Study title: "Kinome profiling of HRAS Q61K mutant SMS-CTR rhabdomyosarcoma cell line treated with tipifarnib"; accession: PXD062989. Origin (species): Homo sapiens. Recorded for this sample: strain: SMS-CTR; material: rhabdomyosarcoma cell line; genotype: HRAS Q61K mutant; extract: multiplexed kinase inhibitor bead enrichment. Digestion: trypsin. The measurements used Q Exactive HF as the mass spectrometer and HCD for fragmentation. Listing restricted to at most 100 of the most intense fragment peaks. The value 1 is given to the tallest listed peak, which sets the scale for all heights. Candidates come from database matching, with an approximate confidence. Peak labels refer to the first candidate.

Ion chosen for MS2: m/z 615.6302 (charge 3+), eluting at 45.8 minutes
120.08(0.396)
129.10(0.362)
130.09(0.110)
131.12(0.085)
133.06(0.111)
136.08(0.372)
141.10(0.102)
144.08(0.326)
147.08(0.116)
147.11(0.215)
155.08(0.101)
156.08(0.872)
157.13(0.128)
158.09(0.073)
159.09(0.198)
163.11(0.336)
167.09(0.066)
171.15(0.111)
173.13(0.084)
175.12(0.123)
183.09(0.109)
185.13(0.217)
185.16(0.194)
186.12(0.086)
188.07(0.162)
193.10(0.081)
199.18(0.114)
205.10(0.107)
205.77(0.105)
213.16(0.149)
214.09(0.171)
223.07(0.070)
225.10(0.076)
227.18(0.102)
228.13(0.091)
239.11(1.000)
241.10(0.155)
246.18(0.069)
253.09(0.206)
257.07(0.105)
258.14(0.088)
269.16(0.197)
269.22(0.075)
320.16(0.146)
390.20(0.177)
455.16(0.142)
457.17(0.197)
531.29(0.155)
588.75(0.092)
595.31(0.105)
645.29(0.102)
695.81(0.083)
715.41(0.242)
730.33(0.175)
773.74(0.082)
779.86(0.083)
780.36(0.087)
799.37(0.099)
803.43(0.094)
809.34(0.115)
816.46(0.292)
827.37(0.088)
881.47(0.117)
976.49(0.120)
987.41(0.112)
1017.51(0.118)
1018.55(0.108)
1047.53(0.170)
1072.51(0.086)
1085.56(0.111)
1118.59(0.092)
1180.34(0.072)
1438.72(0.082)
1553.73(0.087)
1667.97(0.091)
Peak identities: 156.08 -> y1+ +H, 269.16 -> y2+ +I, 228.13 -> y4++ +SV, 881.47 -> y8+, 253.09 -> b2+ +HD, 588.75 -> b11++, 645.29 -> b12++ +L, 695.81 -> b13++ +T, 809.34 -> b8-H2O+, 730.33 -> b14-H2O++, 779.86 -> b15-H2O++, 225.10 -> a2+, 780.36 -> b15-H2O++ 13C
Proposed sequence: HDEASSLSHPDLTSVIH
Chance of being right: 0.99
Mods: none; Molecular formula: C78H121N23O29; Mass error: -0.7 ppm; Matched intensity: 19%; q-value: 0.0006; Protein match: Midasin (MDN1, Q9NU22); Position in protein: 2907-2923; Taxon: Homo sapiens; Neutral mass: 1843.869 Da